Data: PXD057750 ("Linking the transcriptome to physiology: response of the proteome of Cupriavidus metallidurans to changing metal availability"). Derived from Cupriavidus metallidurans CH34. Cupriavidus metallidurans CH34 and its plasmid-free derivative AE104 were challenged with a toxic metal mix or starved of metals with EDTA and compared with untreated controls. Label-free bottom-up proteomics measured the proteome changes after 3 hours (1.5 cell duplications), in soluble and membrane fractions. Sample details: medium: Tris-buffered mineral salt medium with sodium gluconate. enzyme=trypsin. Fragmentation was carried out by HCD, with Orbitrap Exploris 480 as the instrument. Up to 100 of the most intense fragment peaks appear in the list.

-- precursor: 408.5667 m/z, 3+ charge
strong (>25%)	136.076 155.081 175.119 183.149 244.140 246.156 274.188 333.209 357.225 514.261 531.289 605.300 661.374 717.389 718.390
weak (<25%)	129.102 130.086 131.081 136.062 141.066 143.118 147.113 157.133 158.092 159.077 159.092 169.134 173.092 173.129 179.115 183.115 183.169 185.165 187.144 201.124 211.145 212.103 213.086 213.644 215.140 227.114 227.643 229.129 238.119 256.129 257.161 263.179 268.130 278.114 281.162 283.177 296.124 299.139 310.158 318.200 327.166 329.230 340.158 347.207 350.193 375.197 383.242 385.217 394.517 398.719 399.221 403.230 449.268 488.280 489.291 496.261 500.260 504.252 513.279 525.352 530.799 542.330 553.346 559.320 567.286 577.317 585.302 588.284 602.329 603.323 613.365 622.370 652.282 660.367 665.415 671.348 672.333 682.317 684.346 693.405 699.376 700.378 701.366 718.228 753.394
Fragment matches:
158.092 → y1-NH3
175.119 → y1
179.115 → b3 2+
227.114 → b2-NH3
227.643 → b4 2+
244.140 → b2
257.161 → y2-NH3
274.188 → y2
329.230 → a3
347.207 → b7 2+
357.225 → b3
385.217 → y3-H2O
403.230 → y3
513.279 → y4-H2O
514.261 → y4-NH3
525.352 → a5
531.289 → y4
553.346 → b5
585.302 → y5-NH3
602.329 → y5
622.370 → b6
671.348 → y6
693.405 → b7
753.394 → y7-NH3
Likeliest peptide: SRLPVS(-18.01)AQEVR (0.90)
Theoretical neutral mass: 1222.6782 Da
Mass error: +0.0 ppm
Organism: Cupriavidus metallidurans
Observed mass: 1222.678 Da
Stretches of unproven order: S1-R2